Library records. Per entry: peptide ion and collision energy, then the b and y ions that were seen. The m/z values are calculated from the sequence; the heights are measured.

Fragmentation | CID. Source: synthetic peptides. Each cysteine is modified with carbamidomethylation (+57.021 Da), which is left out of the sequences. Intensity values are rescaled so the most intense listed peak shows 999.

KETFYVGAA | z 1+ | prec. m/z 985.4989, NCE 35
317.182:6 <y(4)>,359.193:15 <b(3)>,480.245:10 <y(5)>,506.261:55 <b(4)>,627.314:16 <y(6)>,669.324:224 <b(5)>,728.361:18 <y(7)>,768.393:999 <b(6)>,825.414:220 <b(7)>,857.404:11 <y(8)>,
896.451:940 <b(8)>

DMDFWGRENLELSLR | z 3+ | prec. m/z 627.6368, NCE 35
175.119:1 <y(1)>,188.121:1 <y(3)^2+>,244.663:14 <y(4)^2+>,247.075:87 <b(2)>,288.203:50 <y(2)>,309.184:14 <y(5)^2+>,362.102:174 <b(3)>,365.727:24 <y(6)^2+>,375.235:211 <y(3)>,422.748:16 <y(7)^2+>,
454.690:32 <b(7)^2+>,487.269:48 <y(8)^2+>,488.319:492 <y(4)>,509.170:158 <b(4)>,519.211:38 <b(8)^2+>,565.320:78 <y(9)^2+>,576.232:165 <b(9)^2+>,593.831:680 <y(10)^2+>,617.362:598 <y(5)>,632.774:33 <b(10)^2+>,
686.870:766 <y(11)^2+>,695.249:179 <b(5)>,697.296:396 <b(11)^2+>,730.446:98 <y(6)>,752.271:46 <b(6)>,753.838:185 <b(12)^2+>,760.404:330 <y(12)^2+>,797.354:52 <b(13)^2+>,817.918:999 <y(13)^2+>,844.489:31 <y(7)>,
853.896:21 <b(14)^2+>,883.438:6 <y(14)^2+>,908.372:24 <b(7)>,973.531:15 <y(8)>,1037.415:19 <b(8)>,1129.632:1 <y(9)>,1151.458:41 <b(9)>,1264.542:18 <b(10)>,1393.584:4 <b(11)>

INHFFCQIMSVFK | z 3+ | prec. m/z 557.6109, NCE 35
183.100:7 <b(3)^2+>,197.128:8 <y(3)^2+>,228.134:49 <b(2)>,294.181:48 <y(2)>,306.165:59 <y(5)^2+>,330.169:72 <b(5)^2+>,362.707:44 <y(6)^2+>,365.193:22 <b(3)>,393.250:90 <y(3)>,410.184:214 <b(6)^2+>,
426.736:149 <y(7)^2+>,474.213:479 <b(7)^2+>,480.282:405 <y(4)>,506.751:173 <y(8)^2+>,512.262:122 <b(4)>,530.755:557 <b(8)^2+>,580.286:36 <y(9)^2+>,596.276:60 <b(9)^2+>,611.322:999 <y(5)>,639.792:61 <b(10)^2+>,
653.820:46 <y(10)^2+>,659.330:147 <b(5)>,722.349:239 <y(11)^2+>,724.406:439 <y(6)>,762.860:52 <b(12)^2+>,819.361:71 <b(6)>,852.465:178 <y(7)>,947.419:136 <b(7)>,1012.495:5 <y(8)>,1060.503:29 <b(8)>

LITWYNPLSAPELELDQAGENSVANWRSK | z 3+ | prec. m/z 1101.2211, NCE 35
328.223:9 <b(3)>,390.246:11 <y(3)>,514.302:8 <b(4)>,531.278:4 <y(9)^2+>,576.325:3 <y(4)>,624.310:11 <y(11)^2+>,677.366:30 <b(5)>,690.368:7 <y(5)>,723.858:14 <y(13)^2+>,761.405:12 <y(6)>,
781.371:15 <y(14)^2+>,791.409:59 <b(6)>,837.913:34 <y(15)^2+>,860.474:8 <y(7)>,888.461:8 <b(7)>,947.506:17 <y(8)>,958.977:9 <y(17)^2+>,1001.545:32 <b(8)>,1023.498:8 <y(18)^2+>,1061.549:16 <y(9)>,
1072.024:366 <y(19)^2+>,1088.578:21 <b(9)>,1107.543:22 <y(20)^2+>,1151.059:190 <y(21)^2+>,1159.615:17 <b(10)>,1207.601:54 <y(22)^2+>,1247.613:36 <y(11)>,1256.127:999 <y(23)^2+>,1313.149:811 <y(24)^2+>,1318.650:14 <y(12)>,
1385.710:22 <b(12)>,1394.680:440 <y(25)^2+>,1446.708:34 <y(13)>,1487.720:122 <y(26)^2+>,1538.244:112 <y(27)^2+>,1674.819:5 <y(15)>,1916.946:2 <y(17)>

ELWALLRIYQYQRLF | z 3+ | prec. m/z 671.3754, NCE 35
218.139:1 <y(3)^2+>,243.134:27 <b(2)>,279.170:21 <y(2)>,282.169:5 <y(4)^2+>,363.700:47 <y(5)^2+>,427.730:38 <y(6)^2+>,429.213:45 <b(3)>,435.271:104 <y(3)>,441.763:53 <b(7)^2+>,498.305:39 <b(8)^2+>,
500.250:50 <b(4)>,563.330:137 <y(4)>,565.803:42 <y(8)^2+>,579.837:98 <b(9)^2+>,613.334:65 <b(5)>,643.854:299 <y(9)^2+>,643.866:299 <b(10)^2+>,700.396:999 <y(10)^2+>,725.398:27 <b(11)^2+>,726.393:374 <y(5)>,
726.419:374 <b(6)>,756.938:679 <y(11)^2+>,789.427:41 <b(12)^2+>,792.456:614 <y(12)^2+>,854.452:243 <y(6)>,867.478:132 <b(13)^2+>,882.520:24 <b(7)>,885.496:789 <y(13)^2+>,924.020:528 <b(14)^2+>,942.038:11 <y(14)^2+>,
995.604:64 <b(8)>,1017.515:95 <y(7)>,1130.599:26 <y(8)>,1158.667:18 <b(9)>,1286.700:10 <y(9)>,1286.726:10 <b(10)>